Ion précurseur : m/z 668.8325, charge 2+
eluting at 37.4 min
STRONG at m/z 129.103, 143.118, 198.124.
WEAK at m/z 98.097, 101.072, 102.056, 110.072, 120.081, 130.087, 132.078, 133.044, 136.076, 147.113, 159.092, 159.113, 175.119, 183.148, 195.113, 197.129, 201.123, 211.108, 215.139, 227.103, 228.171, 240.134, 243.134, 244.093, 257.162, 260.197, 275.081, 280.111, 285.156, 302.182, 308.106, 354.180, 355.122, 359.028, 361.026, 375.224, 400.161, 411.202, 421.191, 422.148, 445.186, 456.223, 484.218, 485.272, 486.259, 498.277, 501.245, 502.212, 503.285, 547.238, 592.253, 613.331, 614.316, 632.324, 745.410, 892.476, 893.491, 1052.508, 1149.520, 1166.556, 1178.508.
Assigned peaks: y(1) +K 147.113, y(2) +L 260.197, y(3) +D 375.224, y(4) +Q 503.285, y(5) +E 632.324, y(6) +L 745.410, y(7) +F 892.476, y(8) +C[+57.0215] 1052.508, y(9) +N 1166.556, b(2) +[+57.0215]-LN 285.156, b(3) +C[+57.0215] 445.186, b(4) +F 592.253, y(1)-18 129.103, y(1)-17 130.087, y(4)-18 485.272, y(4)-17 486.259, y(5)-18 614.316, y(9)-17 1149.520, a(1) 143.118, a(2) 257.162, internal-LE-28 215.139, internal-LE 243.134, internal-QD 244.093, internal-NC[+57.0215] 275.081, internal-C[+57.0215]F-28 280.111, internal-C[+57.0215]F 308.106, internal-C[+57.0215]FL 421.191, internal-NC[+57.0215]F 422.148, Q immonium 101.072, E immonium 102.056, F immonium 120.081, C(cam) immonium 133.044
Top hit: [+57.0215]-LNC[+57.0215]FLEQDLK, 90%
Mods: carbamidomethylation on the N-terminus and carbamidomethylation on C3
Calculated monoisotopic mass: 1335.6493 Da
Share of listed intensity explained: 69%
Cleavages seen: 9 of 9
Protein match: Kinesin-like protein KIF11 (KIF11, P52732)
Taxon: Homo sapiens

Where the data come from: Sample origin: Homo sapiens. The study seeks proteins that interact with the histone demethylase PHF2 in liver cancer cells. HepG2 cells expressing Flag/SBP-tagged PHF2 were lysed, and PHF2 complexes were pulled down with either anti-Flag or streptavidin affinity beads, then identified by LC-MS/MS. The sample: strain: HepG2; material: cells; genotype: overexpression of Flag/SBP-tagged PHF2; extract: anti-Flag affinity pull-down; treatment: bait: Flag/SBP-PHF2. Protease: trypsin. Spectra were recorded on Q Exactive using HCD fragmentation.